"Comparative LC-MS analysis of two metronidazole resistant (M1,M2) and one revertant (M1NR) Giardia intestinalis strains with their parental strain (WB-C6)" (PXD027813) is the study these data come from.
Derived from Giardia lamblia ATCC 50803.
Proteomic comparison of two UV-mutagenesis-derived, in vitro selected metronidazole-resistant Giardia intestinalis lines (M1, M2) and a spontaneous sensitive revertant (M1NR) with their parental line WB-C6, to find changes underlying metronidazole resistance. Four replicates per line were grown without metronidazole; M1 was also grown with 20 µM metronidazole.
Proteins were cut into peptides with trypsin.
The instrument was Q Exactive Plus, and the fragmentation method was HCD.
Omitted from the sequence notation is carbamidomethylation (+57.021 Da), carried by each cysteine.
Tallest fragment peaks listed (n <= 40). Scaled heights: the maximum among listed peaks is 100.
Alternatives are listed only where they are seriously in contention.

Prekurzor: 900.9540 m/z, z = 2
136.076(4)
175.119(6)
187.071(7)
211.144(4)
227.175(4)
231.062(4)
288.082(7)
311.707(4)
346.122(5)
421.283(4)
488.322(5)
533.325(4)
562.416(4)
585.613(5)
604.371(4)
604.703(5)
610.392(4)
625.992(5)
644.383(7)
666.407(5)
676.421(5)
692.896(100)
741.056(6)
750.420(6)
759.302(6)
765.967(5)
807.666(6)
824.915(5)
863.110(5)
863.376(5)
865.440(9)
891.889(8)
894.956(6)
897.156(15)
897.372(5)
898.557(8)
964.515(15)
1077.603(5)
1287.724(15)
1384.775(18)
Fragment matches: 175.119 y1; 187.071 int. GE; 211.144 int. PL; 227.175 int. LI; 231.062 b2; 288.082 b3; 421.283 int. PPLI; 488.322 y4; 692.896 y12^2; 750.420 y6; 865.440 y7; 964.515 y8; 1077.603 y9; 1287.724 y11; 1384.775 y12
Matches: {"DDGEPPLIVDFDTLVR": "high"}
Modified residues: none; Molecular formula: C80H125N19O28; Matched intensity: 60%; Cleavages seen: 10 of 15; Neutral mass: 1799.893 Da; Stretches of unproven order: P6-L7, F11-D12, T13-V15